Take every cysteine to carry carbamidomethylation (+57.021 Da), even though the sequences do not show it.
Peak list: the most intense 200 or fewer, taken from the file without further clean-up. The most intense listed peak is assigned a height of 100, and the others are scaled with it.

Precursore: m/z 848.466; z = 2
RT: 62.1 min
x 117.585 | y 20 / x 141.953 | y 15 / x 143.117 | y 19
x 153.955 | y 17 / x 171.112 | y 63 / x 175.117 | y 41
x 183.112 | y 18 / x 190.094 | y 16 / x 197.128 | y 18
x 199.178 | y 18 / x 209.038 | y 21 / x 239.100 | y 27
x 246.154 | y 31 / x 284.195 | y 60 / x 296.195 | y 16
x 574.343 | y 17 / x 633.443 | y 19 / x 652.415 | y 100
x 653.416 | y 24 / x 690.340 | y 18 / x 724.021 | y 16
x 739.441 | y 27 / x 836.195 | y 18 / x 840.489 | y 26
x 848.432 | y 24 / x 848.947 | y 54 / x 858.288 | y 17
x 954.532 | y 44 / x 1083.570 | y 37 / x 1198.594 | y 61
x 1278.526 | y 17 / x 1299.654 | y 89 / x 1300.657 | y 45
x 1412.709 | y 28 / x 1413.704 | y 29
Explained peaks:
  143.117 a2
  171.112 b2
  175.117 y1
  197.128 internal PV
  246.154 y2
  284.195 b3
  652.415 y6
  653.416 y6 13C
  739.441 y7
  840.489 y8
  954.532 y9
  1083.570 y10
  1198.594 y11
  1299.654 y12
  1300.657 y12 13C
Putative peptide: VAILTDENTSPPVLAR 99%
Formula: C74H126N20O25 | Calculated monoisotopic mass: 1694.9203 Da | Explained intensity: 62% | Observed mass: 1694.917 Da

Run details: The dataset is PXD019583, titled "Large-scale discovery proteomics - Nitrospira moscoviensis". The biological material was derived from Nitrospira moscoviensis. Sample conditions: run type: fraction series; strain: M-1; genome: NZ_CP011801.1; material: cells; medium: NOB mineral salts medium with nitrite; setting: membrane bioreactor, steady state; extract: soluble protein fraction, high pH reversed-phase fractionated; fraction: high pH fraction 5. Proteins were digested with trypsin. Instrument | Q Exactive.